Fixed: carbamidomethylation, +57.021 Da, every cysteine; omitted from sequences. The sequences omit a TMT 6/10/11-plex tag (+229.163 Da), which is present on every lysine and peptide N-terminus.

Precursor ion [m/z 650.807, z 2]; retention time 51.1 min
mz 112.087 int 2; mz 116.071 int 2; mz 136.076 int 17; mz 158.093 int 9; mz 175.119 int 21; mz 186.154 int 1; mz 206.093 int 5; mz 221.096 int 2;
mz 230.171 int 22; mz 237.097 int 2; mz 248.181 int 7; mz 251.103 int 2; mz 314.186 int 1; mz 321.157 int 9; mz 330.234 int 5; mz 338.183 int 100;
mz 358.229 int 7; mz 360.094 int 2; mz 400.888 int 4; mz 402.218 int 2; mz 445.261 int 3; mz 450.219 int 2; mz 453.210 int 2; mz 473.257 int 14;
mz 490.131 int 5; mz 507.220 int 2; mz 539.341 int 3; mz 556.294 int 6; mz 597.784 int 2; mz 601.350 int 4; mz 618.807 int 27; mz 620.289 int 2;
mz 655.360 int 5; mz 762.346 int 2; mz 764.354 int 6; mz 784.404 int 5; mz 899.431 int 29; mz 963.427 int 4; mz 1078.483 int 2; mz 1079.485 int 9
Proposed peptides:
#1 QDM[+15.9949]VEDYR: 99%
Formula: C51[13C]4H86N13[15N]O20S; Theoretical neutral mass: 1299.5968 Da; Share of listed intensity explained: 83%; Bonds covered: 6 of 7; Specificity: one end was not made by the enzyme; Stretches of unproven order: V4-E5
Labelled peaks:
| m/z | ion |
|---|---|
| 112.087 | immonium R-NH3 |
| 136.076 | immonium Y |
| 158.093 | y1-NH3 |
| 175.119 | y1 |
| 230.171 | whole tag |
| 321.157 | y2-NH3 |
| 330.234 | a1 |
| 338.183 | y2 |
| 358.229 | b1 |
| 445.261 | a2 |
| 453.210 | y3 |
| 473.257 | b2 |
| 556.294 | b3-CH4SO |
| 618.807 | precursor-CH4SO^2 |
| 620.289 | b3 |
| 655.360 | b4-CH4SO |
| 764.354 | y6-CH4SO |
| 784.404 | b5-CH4SO |
| 899.431 | b6-CH4SO |
| 963.427 | b6 |

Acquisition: organism=Mus musculus. Conditions of this sample: material: pancreatic islets; extract: acyl-RAC palmitoylated protein enrichment. Proteolytic enzyme: trypsin. Instrument used: Q Exactive HF.